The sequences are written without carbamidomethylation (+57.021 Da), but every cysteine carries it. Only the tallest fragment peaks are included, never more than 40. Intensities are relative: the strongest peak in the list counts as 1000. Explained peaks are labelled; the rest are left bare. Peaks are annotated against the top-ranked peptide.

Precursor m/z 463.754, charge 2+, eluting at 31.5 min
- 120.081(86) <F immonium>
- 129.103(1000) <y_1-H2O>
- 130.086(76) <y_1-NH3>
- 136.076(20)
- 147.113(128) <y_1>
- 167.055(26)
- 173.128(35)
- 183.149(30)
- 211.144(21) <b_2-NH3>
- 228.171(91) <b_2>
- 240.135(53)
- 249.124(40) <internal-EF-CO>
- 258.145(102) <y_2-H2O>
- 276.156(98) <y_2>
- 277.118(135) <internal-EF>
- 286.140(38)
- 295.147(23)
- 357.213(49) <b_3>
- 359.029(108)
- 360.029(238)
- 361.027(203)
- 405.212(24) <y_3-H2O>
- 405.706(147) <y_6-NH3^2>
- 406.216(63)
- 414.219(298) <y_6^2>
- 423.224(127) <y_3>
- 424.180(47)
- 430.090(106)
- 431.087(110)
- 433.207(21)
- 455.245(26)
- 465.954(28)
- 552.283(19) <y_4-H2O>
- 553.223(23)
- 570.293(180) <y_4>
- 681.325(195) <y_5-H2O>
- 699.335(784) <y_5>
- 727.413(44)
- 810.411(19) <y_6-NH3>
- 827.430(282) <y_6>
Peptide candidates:
  VKEFFEK 99%
Molecular formula: C45H67N9O12 | Monoisotopic mass: 925.4909 Da | Intensity explained: 76% | Bonds covered: 6 of 6 | Source protein: E3 ubiquitin-protein ligase TRIM13 (TRIM13, O60858) | Protein's organism: Homo sapiens | Precursor neutral mass: 925.493 Da | Stretches of unproven order: none

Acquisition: Sample source (organism): Homo sapiens. Peptides were produced with trypsin as the protease. The spectra were recorded with HCD fragmentation.